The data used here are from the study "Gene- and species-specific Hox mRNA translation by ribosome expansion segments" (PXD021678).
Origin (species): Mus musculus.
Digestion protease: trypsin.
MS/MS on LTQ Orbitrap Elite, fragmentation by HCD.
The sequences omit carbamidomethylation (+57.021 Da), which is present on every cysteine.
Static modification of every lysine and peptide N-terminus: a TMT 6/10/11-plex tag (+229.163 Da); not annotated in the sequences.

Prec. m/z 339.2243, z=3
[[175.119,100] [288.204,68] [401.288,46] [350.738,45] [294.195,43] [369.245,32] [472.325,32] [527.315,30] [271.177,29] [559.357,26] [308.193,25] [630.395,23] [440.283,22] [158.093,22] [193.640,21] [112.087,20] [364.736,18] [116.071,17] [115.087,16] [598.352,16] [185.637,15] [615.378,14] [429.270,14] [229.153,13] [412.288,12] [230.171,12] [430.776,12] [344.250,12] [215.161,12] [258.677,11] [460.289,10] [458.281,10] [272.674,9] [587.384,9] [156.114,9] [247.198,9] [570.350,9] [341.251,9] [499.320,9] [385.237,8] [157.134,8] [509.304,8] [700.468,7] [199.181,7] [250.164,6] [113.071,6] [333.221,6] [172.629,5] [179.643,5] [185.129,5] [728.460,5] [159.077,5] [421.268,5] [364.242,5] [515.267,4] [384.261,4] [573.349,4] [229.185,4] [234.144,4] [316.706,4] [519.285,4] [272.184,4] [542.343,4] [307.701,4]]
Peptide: RASAILR
P(correct): 99%
Chemical formula: C41[13C]4H83N14[15N]O11
Backbone bonds with an ion: 6 of 6
Observed mass: 1014.651 Da
Fragment matches:
Imm-R-NH3	112.087
internal AI-CO	157.134
y1-NH3+	158.093
internal AS	159.077
y1+	175.119
internal AI	185.129
b1++	193.640
cleaved tag	230.171
y2-NH3+	271.177
b3++	272.674
y2+	288.204
b4++	308.193
parent-H2O+++	333.221
b5++	364.736
y3-NH3+	384.261
y3+	401.288
b2-NH3+	440.283
y4+	472.325
b3-NH3+	527.315
y5+	559.357
a4+	587.384
b4-NH3+	598.352
b4+	615.378
y6+	630.395
a5+	700.468
b5+	728.460